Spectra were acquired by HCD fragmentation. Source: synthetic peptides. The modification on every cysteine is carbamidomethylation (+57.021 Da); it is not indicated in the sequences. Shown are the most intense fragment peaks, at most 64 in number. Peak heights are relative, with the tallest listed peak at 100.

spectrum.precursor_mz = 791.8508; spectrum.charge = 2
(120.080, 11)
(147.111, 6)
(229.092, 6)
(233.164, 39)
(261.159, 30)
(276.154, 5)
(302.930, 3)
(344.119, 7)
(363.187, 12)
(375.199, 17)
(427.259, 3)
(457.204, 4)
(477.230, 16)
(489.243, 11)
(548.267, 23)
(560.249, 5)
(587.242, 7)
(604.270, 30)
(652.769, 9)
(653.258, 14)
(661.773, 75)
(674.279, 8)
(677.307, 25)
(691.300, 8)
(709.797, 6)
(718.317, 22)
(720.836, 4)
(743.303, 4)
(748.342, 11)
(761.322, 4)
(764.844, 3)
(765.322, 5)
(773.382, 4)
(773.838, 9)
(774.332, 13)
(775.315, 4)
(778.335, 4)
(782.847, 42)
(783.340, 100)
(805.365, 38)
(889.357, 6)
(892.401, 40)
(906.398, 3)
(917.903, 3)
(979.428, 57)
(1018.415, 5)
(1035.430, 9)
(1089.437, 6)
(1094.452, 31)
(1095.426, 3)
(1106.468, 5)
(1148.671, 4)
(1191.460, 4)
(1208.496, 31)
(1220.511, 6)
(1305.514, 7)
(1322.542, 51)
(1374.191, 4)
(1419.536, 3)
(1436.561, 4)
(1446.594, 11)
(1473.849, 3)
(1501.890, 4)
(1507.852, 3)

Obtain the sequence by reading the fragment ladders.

With a charge of 2+, the precursor at m/z 791.8508 amounts to 1581.687 Da as a neutral molecule.

In the y series, reading runs from the C-terminus and begins at water plus a proton (19.018):
y1 147.111: +128.093 = K
y2 276.154: +129.043 = E
y3 363.187: +87.033 = S
y4 477.230: +114.043 = N
y5 548.267: +71.037 = A
y6 677.307: +129.040 = E
y7 748.342: +71.035 = A
y8 805.365: +57.023 = G
y9 892.401: +87.036 = S
y10 979.428: +87.027 = S
y11 1094.452: +115.024 = D
y12 1208.496: +114.044 = N
y13 1322.542: +114.046 = N
End of the y ladder to MH+: 260.15 = a gap consistent with F + L/I

Starting from a proton (1.007), the b series reads from the N-terminus:
b2 261.159: +260.152 = a gap consistent with F + L/I
b3 375.199: +114.040 = N
b4 489.243: +114.044 = N
b5 604.270: +115.027 = D
b6 691.300: +87.030 = S
b7 778.335: +87.035 = S
b? 906.398: +128.063 = a gap consistent with Q, or A + G
b? 1035.430: +129.032 = E
b? 1106.468: +71.038 = A
b? 1220.511: +114.043 = N
Spacing between the final b ion and MH+ minus water: 344.17 = a stretch that the mass alone does not identify

What the steps support is [gap 260.152]NNDSSGAEANSEK; they leave the rest open.

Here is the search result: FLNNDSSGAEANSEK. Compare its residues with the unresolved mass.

Gap 260.152 -> FL (260.152)
Whole peptide: calculated 1581.691 Da, measured 1581.687.

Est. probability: 0.99
Assigned peaks: immonium F = 120.080; y1 = 147.111; int NN = 229.092; a2 = 233.164; b2 = 261.159; y2 = 276.154; int NND = 344.119; y3 = 363.187; b3 = 375.199; int LNND = 457.204; y4 = 477.230; b4 = 489.243; y5 = 548.267; b5-NH3 = 587.242; b5 = 604.270; y13-H2O(2+) = 652.769; y13-NH3(2+) = 653.258; y13(2+) = 661.773; b6-NH3 = 674.279; y6 = 677.307; b6 = 691.300; y14-NH3(2+) = 709.797; y14(2+) = 718.317; y7 = 748.342; b7 = 778.335; prec-H2O(2+) = 782.847; prec-NH3(2+) = 783.340; y8 = 805.365; b9-NH3 = 889.357; y9 = 892.401; b9 = 906.398; y10 = 979.428; b10-NH3 = 1018.415; b10 = 1035.430; b11-NH3 = 1089.437; y11 = 1094.452; b11 = 1106.468; y12-NH3 = 1191.460; y12 = 1208.496; b12 = 1220.511; y13-NH3 = 1305.514; y13 = 1322.542